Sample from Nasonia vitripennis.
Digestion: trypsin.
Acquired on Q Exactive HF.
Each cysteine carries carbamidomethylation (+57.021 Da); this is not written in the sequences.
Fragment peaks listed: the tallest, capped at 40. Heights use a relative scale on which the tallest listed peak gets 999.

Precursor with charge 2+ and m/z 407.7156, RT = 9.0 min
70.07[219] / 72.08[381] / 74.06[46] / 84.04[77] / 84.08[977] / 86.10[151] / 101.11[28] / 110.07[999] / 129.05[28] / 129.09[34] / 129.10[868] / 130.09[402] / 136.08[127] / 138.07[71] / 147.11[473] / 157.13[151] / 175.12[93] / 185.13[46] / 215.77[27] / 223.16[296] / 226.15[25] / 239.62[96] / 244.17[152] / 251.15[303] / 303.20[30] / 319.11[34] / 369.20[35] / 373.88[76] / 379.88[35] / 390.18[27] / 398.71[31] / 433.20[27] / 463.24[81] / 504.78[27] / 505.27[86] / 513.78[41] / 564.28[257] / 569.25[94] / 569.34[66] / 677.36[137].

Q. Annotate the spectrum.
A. 147.11 = y1 +K, 303.20 = y3 +GV, 463.24 = y4 +C, 564.28 = y5 +T, 677.36 = y6 +L, 251.15 = b2 +HL, 569.25 = b5 +TCG, 129.10 = y1-H2O, 130.09 = y1-NH3, 223.16 = a2, 398.71 = precursor-H2O^2, 319.11 = internal TCG, 72.08 = immonium V, 74.06 = immonium T, 84.08 = immonium K-NH3, 86.10 = immonium L/I, 101.11 = immonium K, 110.07 = immonium H

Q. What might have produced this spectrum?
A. {"HLTCGVK": "99%"}

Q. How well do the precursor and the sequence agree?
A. The m/z calculates to 407.7156, so the error is -0.1 ppm.

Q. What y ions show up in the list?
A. y1, y3, y4, y5 and y6.